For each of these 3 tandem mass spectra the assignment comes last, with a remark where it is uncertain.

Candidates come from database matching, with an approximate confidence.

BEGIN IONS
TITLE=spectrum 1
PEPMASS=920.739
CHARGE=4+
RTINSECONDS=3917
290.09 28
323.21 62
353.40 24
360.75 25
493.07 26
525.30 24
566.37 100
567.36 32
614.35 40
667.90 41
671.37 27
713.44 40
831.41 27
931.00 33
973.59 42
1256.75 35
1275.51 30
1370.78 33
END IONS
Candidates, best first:
1) VDKTVAPSTC[Carbamidomethyl]SKPMC[Carbamidomethyl]PPPELLGGPSVFIFPPKPK via the M+1 peak, probability 0.60
2) none of these, probability 0.40
Peak annotations: 323.21 -> int PPK, 525.30 -> b5-H2O, 566.37 -> y5, 614.35 -> b6, 713.44 -> y6, 973.59 -> y8, 1256.75 -> y11, 1370.78 -> y13

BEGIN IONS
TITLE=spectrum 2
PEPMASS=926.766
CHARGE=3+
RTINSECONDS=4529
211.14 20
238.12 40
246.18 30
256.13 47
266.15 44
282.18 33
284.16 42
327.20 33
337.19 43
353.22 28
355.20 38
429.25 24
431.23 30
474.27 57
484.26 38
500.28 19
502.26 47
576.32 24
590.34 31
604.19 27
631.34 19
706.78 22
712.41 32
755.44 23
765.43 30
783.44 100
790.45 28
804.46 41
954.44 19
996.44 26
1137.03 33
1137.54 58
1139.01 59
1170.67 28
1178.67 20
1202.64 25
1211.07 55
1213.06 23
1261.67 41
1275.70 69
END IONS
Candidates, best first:
1) KDLYANN[Deamidated]VMSGGTTM[Oxidation]YPGIADRMQK, probability 0.15
2) KDLYAN[Deamidated]NVMSGGTTM[Oxidation]YPGIADRMQK, probability 0.15
3) none of these, probability 0.70
Peak annotations (first sequence): 431.23 -> y7(2+), 502.26 -> b4-H2O, 1137.54 -> b10

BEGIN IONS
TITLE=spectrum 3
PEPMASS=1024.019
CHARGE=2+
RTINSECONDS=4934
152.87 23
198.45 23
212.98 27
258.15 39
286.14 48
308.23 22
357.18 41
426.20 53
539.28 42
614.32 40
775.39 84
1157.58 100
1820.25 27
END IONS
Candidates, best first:
1) [Carbamidomethyl]-DIASLGIYPAVDPLDSTSR, probability 0.35
2) none of these, probability 0.65
Peak annotations: 258.15 -> a2, 286.14 -> b2, 357.18 -> b3, 426.20 -> b4-H2O, 539.28 -> b5-H2O, 614.32 -> b6, 775.39 -> y7, 1157.58 -> y11

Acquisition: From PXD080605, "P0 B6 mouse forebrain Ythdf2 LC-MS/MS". Recorded for this sample: organism: Mus musculus; strain: C57BL/6; material: forebrain; time: postnatal day 0; genotype: wild type; treatment: IgG control pull-down; extract: co-immunoprecipitation, in-gel digest. The digesting enzyme was trypsin. Run on Q Exactive Plus, fragmented with HCD.